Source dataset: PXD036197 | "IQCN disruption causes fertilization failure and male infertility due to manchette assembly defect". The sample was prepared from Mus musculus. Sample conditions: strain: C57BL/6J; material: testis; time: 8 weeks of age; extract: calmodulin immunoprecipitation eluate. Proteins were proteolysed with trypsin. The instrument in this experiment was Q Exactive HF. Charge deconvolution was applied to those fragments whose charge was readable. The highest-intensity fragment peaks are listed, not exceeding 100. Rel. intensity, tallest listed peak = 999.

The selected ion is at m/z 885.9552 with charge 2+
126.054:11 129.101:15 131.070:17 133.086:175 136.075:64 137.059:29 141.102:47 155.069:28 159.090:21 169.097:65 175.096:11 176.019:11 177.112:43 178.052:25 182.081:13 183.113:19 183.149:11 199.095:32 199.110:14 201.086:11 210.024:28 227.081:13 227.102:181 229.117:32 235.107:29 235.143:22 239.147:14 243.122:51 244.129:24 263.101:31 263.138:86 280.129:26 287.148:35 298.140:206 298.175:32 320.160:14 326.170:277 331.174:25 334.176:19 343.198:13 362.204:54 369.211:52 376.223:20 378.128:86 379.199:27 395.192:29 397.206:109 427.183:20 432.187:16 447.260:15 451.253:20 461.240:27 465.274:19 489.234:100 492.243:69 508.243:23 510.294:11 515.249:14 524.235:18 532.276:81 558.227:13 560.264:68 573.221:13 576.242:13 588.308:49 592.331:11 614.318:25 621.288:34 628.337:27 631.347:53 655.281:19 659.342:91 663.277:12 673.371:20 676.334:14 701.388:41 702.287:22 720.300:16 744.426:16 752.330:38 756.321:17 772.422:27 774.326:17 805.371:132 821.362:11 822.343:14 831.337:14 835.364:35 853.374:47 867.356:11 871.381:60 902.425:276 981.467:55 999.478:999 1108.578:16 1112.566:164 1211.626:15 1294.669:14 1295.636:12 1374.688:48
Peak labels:
- y9, 999.478
- PQ(deam)V internal, 326.170
- y8, 902.425
- b3, 298.140
- PQ(deam) internal, 227.102
- y10, 1112.566
- y7, 805.371
- b4, 397.206
- PQ(deam)VY internal, 489.234
- b6, 659.342
- VY internal, 263.138
- a5, 532.276
- PPPAE internal, 492.243
- b5, 560.264
- b2, 169.097
- immonium Y, 136.075
- y9-H2O, 981.467
- VYV internal, 362.204
- a6, 631.347
- a4, 369.211
- y12, 1374.688
- a2, 141.102
- PQ(deam)VYVL internal, 701.388
- PPPAEE internal, 621.288
- Q(deam)V internal, 229.117
- PPAE internal, 395.192
- y3, 379.199
- b7, 772.422
- b3-H2O, 280.129
- y4, 508.243
- VY-CO internal, 235.143
- PAEE internal, 427.183
- YVL internal, 376.223
- PPAEE internal, 524.235
- a7, 744.426
- y11, 1211.626
- y1-H2O, 129.101
- AE internal, 201.086
Call: APQ(deam)VYVLPPPAEEMTK
Est. probability: 99%
Calculated mass: 1769.8910 Da
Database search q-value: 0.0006
Order taken from the database: A1-P2, P10-E12, M14-K16